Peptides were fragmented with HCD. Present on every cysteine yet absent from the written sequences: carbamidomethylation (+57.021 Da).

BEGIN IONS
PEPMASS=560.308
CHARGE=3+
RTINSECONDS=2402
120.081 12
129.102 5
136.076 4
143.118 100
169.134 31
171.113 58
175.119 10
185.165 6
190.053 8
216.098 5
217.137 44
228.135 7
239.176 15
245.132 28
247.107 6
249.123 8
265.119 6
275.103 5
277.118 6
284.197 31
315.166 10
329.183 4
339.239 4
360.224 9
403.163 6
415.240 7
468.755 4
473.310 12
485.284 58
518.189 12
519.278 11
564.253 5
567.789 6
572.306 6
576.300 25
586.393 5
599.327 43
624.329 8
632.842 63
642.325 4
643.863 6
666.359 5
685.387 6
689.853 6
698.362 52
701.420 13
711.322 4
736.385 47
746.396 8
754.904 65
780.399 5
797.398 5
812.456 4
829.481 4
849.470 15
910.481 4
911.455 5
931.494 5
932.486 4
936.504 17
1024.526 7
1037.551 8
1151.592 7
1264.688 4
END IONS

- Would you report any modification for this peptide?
  No.

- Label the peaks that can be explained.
  175.119	y_1 +R
485.284	y_4 +PNV
599.327	y_5 +N
736.385	y_6 +H
849.470	y_7 +L
936.504	y_8 +S
468.755	y_8++
1037.551	y_9 +T
519.278	y_9++
1151.592	y_10 +N
576.300	y_10++
1264.688	y_11 +L
632.842	y_11++
698.362	y_12++ +M
754.904	y_13++ +I
171.113	b_2 +AV
284.197	b_3 +I
415.240	b_4 +M
567.789	y_10-NH3++
624.329	y_11-NH3++
689.853	y_12-NH3++
746.396	y_13-NH3++
143.118	a_2
216.098	internal NT
217.137	internal IM-CO
228.135	internal LN
245.132	internal IM
329.183	internal LNT

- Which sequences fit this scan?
  * AVIMLNTSLHNPNVR | 99%

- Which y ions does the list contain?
  y1, y4, y5, y6, y7, y8, y9, y10, y11, y12 and y13.

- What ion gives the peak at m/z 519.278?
  The ion at m/z 519.278 is y_9++, corresponding to the last 9 residues (TSLHNPNVR), charge 2+.

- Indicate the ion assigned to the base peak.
  m/z: 143.118 | Ion: a_2 | Description: the first 2 residues (AV), charge 1+, minus CO

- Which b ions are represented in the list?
  b2, b3 and b4.